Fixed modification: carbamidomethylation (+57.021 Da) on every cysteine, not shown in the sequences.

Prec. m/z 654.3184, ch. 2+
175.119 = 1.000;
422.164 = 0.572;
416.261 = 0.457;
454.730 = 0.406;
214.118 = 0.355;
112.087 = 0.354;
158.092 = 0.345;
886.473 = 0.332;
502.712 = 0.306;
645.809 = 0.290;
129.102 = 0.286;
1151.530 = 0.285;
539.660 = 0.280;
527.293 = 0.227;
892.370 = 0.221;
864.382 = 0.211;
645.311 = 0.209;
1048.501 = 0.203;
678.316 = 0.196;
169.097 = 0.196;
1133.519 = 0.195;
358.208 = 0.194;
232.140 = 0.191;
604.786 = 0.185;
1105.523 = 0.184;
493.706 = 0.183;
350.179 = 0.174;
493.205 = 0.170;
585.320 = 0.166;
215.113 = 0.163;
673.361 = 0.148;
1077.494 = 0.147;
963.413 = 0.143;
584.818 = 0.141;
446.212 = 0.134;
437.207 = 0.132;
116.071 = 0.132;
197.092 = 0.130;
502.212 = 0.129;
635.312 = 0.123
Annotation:
175.119	y1 +R
232.140	y2 +G
416.261	y4 +AL
673.361	y7 +GAE
886.473	y9 +NV
604.786	y12(2+) +NAD[Cation:Na]
214.118	b2 +VN
422.164	b4 +AD[Cation:Na]
892.370	b9
963.413	b10 +A
1133.519	b12 +LG
158.092	y1-NH3
215.113	y2-NH3
527.293	y5-H2O
1077.494	y11-NH3
197.092	b2-NH3
864.382	a9
1105.523	a12
645.311	parent-H2O(2+)
645.809	parent-NH3(2+)
112.087	R-NH3 immonium
Likeliest peptide: VNADNVGAEALGR with a sodium ion in place of a proton (+21.982 Da); the site is not settled (90%)
From protein: Hemoglobin subunit beta-2 (P11517)

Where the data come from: The biological source of the sample is Rattus norvegicus. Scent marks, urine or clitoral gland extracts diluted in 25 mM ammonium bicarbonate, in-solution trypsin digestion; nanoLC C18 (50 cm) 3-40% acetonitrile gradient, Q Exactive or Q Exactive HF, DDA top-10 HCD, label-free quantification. Experimental condition: method: nanoLC-MS/MS, data-dependent acquisition, label-free. The proteins had been digested by trypsin.